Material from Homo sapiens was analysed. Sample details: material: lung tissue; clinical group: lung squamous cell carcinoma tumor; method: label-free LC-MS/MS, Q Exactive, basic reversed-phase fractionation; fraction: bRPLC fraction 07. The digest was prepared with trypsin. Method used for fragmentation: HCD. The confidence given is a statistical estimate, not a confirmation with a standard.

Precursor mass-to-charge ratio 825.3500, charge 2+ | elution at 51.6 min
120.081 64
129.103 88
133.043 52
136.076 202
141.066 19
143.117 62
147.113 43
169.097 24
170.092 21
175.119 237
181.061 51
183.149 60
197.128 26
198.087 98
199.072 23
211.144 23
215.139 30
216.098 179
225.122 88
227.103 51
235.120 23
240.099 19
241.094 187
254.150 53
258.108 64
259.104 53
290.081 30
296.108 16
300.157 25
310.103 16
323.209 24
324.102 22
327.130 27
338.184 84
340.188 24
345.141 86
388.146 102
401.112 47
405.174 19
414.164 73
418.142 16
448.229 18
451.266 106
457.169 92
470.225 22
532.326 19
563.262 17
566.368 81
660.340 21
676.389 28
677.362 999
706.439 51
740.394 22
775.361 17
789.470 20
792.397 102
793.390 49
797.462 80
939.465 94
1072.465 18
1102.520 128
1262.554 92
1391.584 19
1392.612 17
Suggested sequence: [+43.0058]-SQEC[+57.0215]YFDPELYR
Estimated probability: 99%
Modifications: carbamylation on the N-terminus and carbamidomethylation on C4
Elemental formula: C72H100N18O25S
Intensity explained: 62%
Bond coverage: 9 of 11
Source protein: Laminin subunit gamma-1 (LAMC1, P11047)
Position in protein: 348-359
Species: Homo sapiens
Neutral mass: 1648.685 Da
Order taken from the database: S1-Q2, P8-E9
Fragment ions: 120.081 -> F immonium; 133.043 -> C(cam) immonium; 136.076 -> Y immonium; 175.119 -> y1; 227.103 -> internal-PE; 240.099 -> internal-QE-18; 241.094 -> b2-18; 258.108 -> internal-QE; 259.104 -> b2; 290.081 -> internal-EC[+57.0215]; 296.108 -> internal-C[+57.0215]Y-28; 324.102 -> internal-C[+57.0215]Y; 338.184 -> y2; 340.188 -> internal-PEL; 388.146 -> b3; 418.142 -> internal-QEC[+57.0215]; 451.266 -> y3; 470.225 -> y7(2+); 660.340 -> y5-17; 677.362 -> y5; 775.361 -> y6-17; 792.397 -> y6; 939.465 -> y7; 1102.520 -> y8; 1262.554 -> y9; 1391.584 -> y10